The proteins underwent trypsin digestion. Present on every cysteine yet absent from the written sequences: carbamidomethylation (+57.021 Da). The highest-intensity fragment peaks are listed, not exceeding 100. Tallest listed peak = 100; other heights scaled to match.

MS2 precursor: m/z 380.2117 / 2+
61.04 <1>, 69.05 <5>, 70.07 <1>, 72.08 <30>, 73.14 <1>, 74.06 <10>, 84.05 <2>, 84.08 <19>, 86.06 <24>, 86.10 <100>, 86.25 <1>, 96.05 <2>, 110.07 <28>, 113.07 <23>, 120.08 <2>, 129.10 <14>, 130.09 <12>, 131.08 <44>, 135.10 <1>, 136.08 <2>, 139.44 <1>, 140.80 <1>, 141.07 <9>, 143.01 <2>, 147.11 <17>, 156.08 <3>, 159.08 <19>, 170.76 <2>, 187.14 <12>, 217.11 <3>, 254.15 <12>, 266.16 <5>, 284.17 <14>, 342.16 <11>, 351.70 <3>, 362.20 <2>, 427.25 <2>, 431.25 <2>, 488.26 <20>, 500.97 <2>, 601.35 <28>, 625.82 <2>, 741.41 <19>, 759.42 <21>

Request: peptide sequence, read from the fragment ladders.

For the precursor at m/z 380.2117 in charge state 2+, the neutral mass is 758.409 Da.

y series read C-terminus first; origin at water plus a proton (19.018):
y1 147.11: +128.09 = K
y2 284.17: +137.06 = H
y3 431.25: +147.08 = F
y4 488.26: +57.01 = G
y5 601.35: +113.09 = L/I
Beyond the last y ion, up to the whole peptide (MH+): 158.07 = maybe A + S, or G + T; order not shown

That gives [158.07 Da]LGFHK; these steps do not settle the rest. Each L may be isoleucine.

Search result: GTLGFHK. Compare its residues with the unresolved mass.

GT accounts for the 158.07 gap (calc. 158.069).
The peptide's calculated mass is 758.408 Da.

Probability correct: 0.99
Marked peaks: 147.11: y1, 284.17: y2, 431.25: y3, 488.26: y4, 601.35: y5, 351.70: y6 2+, 159.08: b2, 129.10: y1-H2O, 130.09: y1-NH3, 266.16: y2-H2O, 141.07: b2-H2O, 254.15: b3-H2O, 131.08: a2, 759.42: parent, 342.16: GFH internal, 74.06: T immonium, 84.08: K-NH3 immonium, 86.10: L/I immonium, 110.07: H immonium, 120.08: F immonium